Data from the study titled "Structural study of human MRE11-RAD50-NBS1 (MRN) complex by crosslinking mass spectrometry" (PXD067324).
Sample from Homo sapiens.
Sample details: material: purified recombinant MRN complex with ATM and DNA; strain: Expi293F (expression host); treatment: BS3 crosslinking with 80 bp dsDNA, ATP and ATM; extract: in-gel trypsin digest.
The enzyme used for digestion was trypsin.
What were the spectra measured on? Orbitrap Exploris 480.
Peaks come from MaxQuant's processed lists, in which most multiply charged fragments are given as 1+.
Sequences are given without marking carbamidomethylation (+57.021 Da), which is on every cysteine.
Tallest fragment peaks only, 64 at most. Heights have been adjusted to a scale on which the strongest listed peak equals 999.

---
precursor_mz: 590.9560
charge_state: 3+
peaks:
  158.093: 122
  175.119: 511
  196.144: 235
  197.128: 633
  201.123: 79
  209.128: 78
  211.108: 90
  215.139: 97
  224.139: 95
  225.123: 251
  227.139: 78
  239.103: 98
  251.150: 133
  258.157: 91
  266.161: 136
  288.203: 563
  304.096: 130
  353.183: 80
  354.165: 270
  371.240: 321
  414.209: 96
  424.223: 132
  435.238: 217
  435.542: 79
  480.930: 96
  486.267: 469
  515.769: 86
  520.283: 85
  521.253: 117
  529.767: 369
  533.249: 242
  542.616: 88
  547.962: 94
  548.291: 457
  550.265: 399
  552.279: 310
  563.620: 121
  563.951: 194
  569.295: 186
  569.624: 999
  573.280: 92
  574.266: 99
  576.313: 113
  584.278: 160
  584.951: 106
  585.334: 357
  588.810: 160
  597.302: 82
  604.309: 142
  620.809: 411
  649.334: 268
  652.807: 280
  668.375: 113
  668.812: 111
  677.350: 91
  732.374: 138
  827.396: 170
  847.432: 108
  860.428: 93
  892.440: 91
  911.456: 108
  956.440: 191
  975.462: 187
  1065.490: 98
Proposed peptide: [Gln->pyro-Glu]-QLELHKDQM[Oxidation]VDIM[Oxidation]R, probability 99%
Modified residues: cyclisation to pyroglutamate on the N-terminus, oxidation on M9 and oxidation on M13
Elemental formula: C74H123N21O25S2
Theoretical neutral mass: 1769.8440 Da
From protein: Serine-protein kinase ATM (ATM, Q13315)
Position in protein: 1620-1633
Peak identities:
y1 +R	175.12
y3 +IM[Oxidation]	435.24
y4 +D	550.27
y5 +V	649.33
y9++	584.28
y10++ +H	652.81
b2 +[Gln->pyro-Glu]-QL	225.12
b3 +E	354.17
b5 +LH	604.31
b7 +KD	847.43
b7++	424.22
b11++	668.81
y1-NH3	158.09
y2-CH4SO	258.16
y3-CH4SO	371.24
y4-CH4SO	486.27
y5-CH4SO	585.33
y6-CH4SO	732.37
y7-CH4SO	860.43
y8-CH4SO	975.46
y9-CH4SO++	552.28
y10-CH4SO++	620.81
a2	197.13
a5	576.31
prec-CH4SO+++	569.62
prec-H2O+++	584.95